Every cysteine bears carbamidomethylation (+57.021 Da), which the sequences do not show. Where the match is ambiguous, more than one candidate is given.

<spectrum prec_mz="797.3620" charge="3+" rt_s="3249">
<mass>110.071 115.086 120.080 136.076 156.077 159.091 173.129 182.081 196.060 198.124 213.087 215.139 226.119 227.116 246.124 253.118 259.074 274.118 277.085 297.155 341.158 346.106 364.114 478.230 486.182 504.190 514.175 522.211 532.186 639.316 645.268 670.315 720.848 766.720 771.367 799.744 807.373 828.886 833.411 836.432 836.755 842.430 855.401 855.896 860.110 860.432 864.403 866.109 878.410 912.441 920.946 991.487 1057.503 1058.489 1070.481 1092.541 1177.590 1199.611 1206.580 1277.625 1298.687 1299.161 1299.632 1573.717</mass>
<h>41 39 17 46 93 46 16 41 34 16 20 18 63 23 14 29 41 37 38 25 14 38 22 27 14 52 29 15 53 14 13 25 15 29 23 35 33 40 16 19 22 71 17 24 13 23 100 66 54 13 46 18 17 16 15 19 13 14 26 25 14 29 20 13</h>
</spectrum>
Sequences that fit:
#1 EM(+15.99)SWIADTYANTIAHTDINAH, 99%
PTMs: oxidation on M2 | Molecular formula: C103H152N28O36S | Calculated monoisotopic mass: 2389.0645 Da | Matched intensity: 56% | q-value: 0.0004 | Residues whose order the peaks leave open: E1-M2, T16-I18
Peaks accounted for: 156.077 -> y1, 227.116 -> y2, 341.158 -> y3, 670.315 -> y6, 807.373 -> y7, 878.410 -> y8, 991.487 -> y9, 1092.541 -> y10, 1206.580 -> y11, 1277.625 -> y12, 639.316 -> y12^2, 720.848 -> y13^2, 771.367 -> y14^2, 828.886 -> y15^2, 864.403 -> y16^2, 920.946 -> y17^2, 1057.503 -> y19^2, 277.085 -> b2, 364.114 -> b3, 855.401 -> y16-18^2, 855.896 -> y16-17^2, 912.441 -> y17-17^2, 213.087 -> b2-64, 259.074 -> b2-18, 346.106 -> b3-18, 532.186 -> b4-18, 645.268 -> b5-18, 215.139 -> internal TI, 246.124 -> internal SW-28, 274.118 -> internal SW, 110.071 -> imm(H), 136.076 -> imm(Y), 159.091 -> imm(W)

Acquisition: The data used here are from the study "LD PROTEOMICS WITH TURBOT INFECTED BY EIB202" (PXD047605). Species of origin: Scophthalmus maximus. Sample details: material: liver lipid droplets; time: 48 hours post-injection; treatment: PBS injection (control). Protease for the digest: trypsin. Precursors were fragmented using HCD; instrument: Q Exactive HF.